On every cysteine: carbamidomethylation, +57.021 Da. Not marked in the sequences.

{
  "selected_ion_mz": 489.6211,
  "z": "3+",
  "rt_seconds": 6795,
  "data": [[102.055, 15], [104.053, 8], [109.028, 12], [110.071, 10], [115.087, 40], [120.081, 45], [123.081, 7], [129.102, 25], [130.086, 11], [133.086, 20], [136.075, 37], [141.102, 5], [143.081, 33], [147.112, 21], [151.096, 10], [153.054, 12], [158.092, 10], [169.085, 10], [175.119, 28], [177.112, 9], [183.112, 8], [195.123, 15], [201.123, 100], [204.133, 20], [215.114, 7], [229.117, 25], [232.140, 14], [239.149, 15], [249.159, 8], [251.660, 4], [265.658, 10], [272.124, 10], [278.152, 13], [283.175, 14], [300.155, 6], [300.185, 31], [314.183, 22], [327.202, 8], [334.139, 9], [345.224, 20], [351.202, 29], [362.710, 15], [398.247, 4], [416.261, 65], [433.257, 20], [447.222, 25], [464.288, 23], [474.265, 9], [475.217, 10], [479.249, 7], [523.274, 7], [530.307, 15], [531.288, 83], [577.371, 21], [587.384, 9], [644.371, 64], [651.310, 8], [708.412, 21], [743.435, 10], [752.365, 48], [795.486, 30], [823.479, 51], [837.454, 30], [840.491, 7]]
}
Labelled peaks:
imm Y 136.075
y1-NH3 158.092
y1 175.119
y2-NH3 215.114
y2 232.140
a2 249.159
b4²⁺ 265.658
internal LDA 300.155
b5²⁺ 314.183
y3 345.224
b6²⁺ 362.710
y4 416.261
b3 433.257
b4 530.307
y5 531.288
y6 644.371
y7 743.435
a7 795.486
b7 823.479
y8 840.491
First choice: LYRPPPVLDALGR
Estimated confidence: near certain
Lower-ranked matches: none
PTMs: none | Elemental formula: C68H111N19O17 | Calculated mass: 1465.8405 Da | Precursor mass error: +0.6 ppm | Explained intensity: 39% | Bond coverage: 10 of 12 | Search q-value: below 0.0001 | Source protein: Stalled ribosome sensor GCN1 (Gcn1, E9PVA8) | Taxon: Mus musculus | Precursor neutral mass: 1465.841 Da | Order not shown by the fragments: L1-R3

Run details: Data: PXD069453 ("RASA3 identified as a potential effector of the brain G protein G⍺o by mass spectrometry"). Organism: Mus musculus. Recorded for this sample: material: whole brain lysate immunoprecipitate; treatment: anti-Gαo IP, GTPγS; dose: 100 µM nucleotide; extract: gel plug in-gel tryptic digest. The digesting enzyme was trypsin. Recorded on Q Exactive Plus.